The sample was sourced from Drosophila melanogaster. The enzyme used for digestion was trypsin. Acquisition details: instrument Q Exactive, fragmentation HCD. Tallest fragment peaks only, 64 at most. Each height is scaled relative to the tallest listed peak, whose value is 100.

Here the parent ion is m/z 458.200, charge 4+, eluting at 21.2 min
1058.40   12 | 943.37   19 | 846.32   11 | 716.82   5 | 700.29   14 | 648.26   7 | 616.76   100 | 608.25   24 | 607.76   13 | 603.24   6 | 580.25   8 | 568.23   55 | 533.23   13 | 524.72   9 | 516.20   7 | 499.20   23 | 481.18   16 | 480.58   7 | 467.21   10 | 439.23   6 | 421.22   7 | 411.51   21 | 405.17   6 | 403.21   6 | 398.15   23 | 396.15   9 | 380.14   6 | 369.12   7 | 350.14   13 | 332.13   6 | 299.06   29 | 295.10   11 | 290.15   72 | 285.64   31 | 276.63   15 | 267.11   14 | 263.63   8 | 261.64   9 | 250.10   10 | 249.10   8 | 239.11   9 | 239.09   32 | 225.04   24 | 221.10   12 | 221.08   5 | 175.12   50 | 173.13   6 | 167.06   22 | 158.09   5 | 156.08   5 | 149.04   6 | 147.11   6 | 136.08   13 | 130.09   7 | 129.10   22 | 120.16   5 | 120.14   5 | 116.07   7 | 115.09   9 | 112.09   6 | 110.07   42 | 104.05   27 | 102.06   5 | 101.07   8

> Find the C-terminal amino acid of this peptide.
Arginine, i.e. R.

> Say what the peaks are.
{"175.12": "y1 +R", "290.15": "y2 +D", "405.17": "y3 +D", "533.23": "y4 +Q", "648.26": "y5 +D", "467.21": "y7++ +RE", "524.72": "y8++ +D", "350.14": "y8+++", "568.23": "y9++ +S", "616.76": "y10++ +P", "411.51": "y10+++", "716.82": "y12++ +TV", "398.15": "b3 +MEH", "499.20": "b4 +T", "250.10": "b4++", "158.09": "y1-NH3", "516.20": "y4-NH3", "607.76": "y10-H2O++", "380.14": "b3-H2O", "481.18": "b4-H2O", "580.25": "b5-H2O", "221.10": "internal HT-H2O", "239.11": "internal HT", "249.10": "internal EH-H2O", "267.11": "internal EH", "700.29": "internal PSDRED", "101.07": "imm(Q)", "102.06": "imm(E)", "104.05": "imm(M)", "110.07": "imm(H)", "112.09": "imm(R-NH3)"}

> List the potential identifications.
MEHTVPSDREDQDDR (confidence 99%)

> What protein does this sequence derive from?
LD21269p (Dmel\CG7182, Q9VSI1), residues 105 to 119.